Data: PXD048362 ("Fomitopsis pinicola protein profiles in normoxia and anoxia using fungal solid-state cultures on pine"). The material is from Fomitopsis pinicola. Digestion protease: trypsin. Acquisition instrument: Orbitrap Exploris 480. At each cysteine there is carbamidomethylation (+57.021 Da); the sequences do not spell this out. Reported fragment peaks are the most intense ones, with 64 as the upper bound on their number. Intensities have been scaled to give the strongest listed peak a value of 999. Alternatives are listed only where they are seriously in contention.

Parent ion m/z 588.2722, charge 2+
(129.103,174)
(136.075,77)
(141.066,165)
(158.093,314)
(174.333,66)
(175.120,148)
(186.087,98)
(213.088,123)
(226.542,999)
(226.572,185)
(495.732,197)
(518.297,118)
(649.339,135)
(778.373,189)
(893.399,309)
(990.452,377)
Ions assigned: [(990.452, "y(8)"), (158.093, "a(2)"), (893.399, "y(7)"), (495.732, "y(8)²⁺"), (778.373, "y(6)"), (175.120, "y(1)"), (649.339, "y(5)"), (213.088, "internal PD"), (518.297, "y(4)"), (186.087, "b(2)")]
Proposed peptides:
1. NAPDEMTEIR [near certain]
Calculated monoisotopic mass: 1174.5288 Da
Mass error: +0.9 ppm
Share of listed intensity explained: 55%
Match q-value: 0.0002
Protein: FACT complex subunit POB3 (FOMPIDRAFT_1128358, S8E236)
Location: 161-170
Precursor neutral mass: 1174.530 Da